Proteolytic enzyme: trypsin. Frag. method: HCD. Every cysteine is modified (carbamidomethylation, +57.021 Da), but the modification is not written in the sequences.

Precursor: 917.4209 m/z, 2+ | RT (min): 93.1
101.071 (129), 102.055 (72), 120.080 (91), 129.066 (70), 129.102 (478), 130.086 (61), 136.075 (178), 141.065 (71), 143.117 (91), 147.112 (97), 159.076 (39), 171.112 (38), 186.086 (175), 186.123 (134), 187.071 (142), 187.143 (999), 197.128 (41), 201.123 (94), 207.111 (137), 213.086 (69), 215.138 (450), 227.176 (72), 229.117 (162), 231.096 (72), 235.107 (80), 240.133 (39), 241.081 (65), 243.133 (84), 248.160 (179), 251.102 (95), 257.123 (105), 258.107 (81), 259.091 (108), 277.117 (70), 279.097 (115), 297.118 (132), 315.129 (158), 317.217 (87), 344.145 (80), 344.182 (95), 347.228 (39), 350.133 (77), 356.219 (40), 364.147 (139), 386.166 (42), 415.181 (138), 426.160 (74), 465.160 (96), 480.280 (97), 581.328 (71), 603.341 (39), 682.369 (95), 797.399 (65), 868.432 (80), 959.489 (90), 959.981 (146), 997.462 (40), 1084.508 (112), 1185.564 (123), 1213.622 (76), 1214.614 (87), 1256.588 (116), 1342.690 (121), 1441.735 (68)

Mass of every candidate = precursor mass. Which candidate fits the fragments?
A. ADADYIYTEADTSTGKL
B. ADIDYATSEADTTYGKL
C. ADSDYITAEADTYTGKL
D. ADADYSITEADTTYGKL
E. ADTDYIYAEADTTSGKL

Candidate B. Ion types: b and y; matched: 4 for A, 11 for B, 6 for C, 8 for D and 2 for E.

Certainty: confident
Fragment annotation:
102.055 imm(E)
136.075 imm(Y)
159.076 a2+
187.071 b2+
317.217 y3+
415.181 b4+
480.280 y4+
581.328 y5+
682.369 y6+
797.399 y7+
868.432 y8+
1084.508 y10+
1185.564 y11+
1256.588 y12+